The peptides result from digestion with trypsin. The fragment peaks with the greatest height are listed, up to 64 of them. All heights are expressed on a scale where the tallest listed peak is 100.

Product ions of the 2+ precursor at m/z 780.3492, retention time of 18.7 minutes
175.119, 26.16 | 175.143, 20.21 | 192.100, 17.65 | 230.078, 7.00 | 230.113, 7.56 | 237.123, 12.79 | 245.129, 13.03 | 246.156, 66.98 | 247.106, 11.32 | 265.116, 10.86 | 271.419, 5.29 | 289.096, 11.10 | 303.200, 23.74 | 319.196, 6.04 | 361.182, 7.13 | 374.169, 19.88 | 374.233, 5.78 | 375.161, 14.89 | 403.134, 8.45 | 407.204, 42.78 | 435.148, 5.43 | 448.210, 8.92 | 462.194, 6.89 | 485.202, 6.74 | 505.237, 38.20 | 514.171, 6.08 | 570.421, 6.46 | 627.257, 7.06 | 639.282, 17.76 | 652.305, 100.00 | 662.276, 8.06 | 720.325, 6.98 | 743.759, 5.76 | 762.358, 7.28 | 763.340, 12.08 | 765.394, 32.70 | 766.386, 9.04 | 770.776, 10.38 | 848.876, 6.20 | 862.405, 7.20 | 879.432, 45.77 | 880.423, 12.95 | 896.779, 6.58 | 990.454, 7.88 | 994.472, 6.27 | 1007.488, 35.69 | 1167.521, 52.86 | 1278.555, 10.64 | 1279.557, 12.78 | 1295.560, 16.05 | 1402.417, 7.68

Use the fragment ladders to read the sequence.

The 2+ precursor at m/z 780.3492 corresponds to a neutral mass of 1558.684 Da.

y-ion ladder, read starting at the C-terminus, from H2O plus a proton (19.018):
y1 175.119: +156.101 = R
y2 246.156: +71.037 = A
y3 361.182: +115.026 = D
y4 448.210: +87.028 = S
y5 505.237: +57.027 = G
y6 652.305: +147.068 = F
y7 765.394: +113.089 = L/I
y8 879.432: +114.038 = N
y9 1007.488: +128.056 = Q
y10 1167.521: +160.033 = C(+57.02)
The whole peptide (MH+) lies 392.17 above the last y ion, matching a stretch that the mass alone does not identify

Partial sequence: <392.17>C[+57.0215]QNLFGSDAR. Mass does not tell L from I, so L stands for either.

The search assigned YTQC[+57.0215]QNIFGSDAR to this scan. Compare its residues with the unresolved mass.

The gap of 392.17 is YTQ, calculated 392.170.
Whole peptide: calculated 1558.683 Da, measured 1558.684.

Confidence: near certain, 99%
Peak identities: 652.305 -> y(6), 246.156 -> y(2), 1167.521 -> y(10), 879.432 -> y(8), 505.237 -> y(5), 1007.488 -> y(9), 765.394 -> y(7), 175.119 -> y(1), 639.282 -> y(11)-H2O 2+, 237.123 -> a(2), 1279.557 -> y(11)-NH3 iso1, 247.106 -> b(2)-H2O, 289.096 -> QC[+57.0215] internal, 265.116 -> b(2), 1278.555 -> y(11)-NH3, 448.210 -> y(4), 990.454 -> y(9)-NH3, 230.113 -> TQ internal, 862.405 -> y(8)-NH3, 361.182 -> y(3)